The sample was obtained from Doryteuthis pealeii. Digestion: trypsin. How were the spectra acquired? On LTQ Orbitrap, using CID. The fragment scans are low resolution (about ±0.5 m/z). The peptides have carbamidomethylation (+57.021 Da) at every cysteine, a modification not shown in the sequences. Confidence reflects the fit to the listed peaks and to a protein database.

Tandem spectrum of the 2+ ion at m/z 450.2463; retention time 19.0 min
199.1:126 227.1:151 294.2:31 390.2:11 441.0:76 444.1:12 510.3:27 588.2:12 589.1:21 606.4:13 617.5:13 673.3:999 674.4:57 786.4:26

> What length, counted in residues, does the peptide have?
The peptide is 7 residues long.

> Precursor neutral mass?
First m/z − 1.00728, then × 2: 898.478 Da.

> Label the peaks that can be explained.
* 294.2 = y2 +FK
* 510.3 = y4 +SE
* 673.3 = y5 +Y
* 786.4 = y6 +I
* 227.1 = b2 +II
* 390.2 = b3 +Y
* 606.4 = b5 +SE
* 199.1 = a2
* 674.4 = y5 iso1

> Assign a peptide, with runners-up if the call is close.
1) IIYSEFK	98%

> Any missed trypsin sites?
Zero.

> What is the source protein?
Myosin heavy chain isoform C (MYH, G4V4Y8), residues 714 to 720 (not unique: other genes encoding it, 1).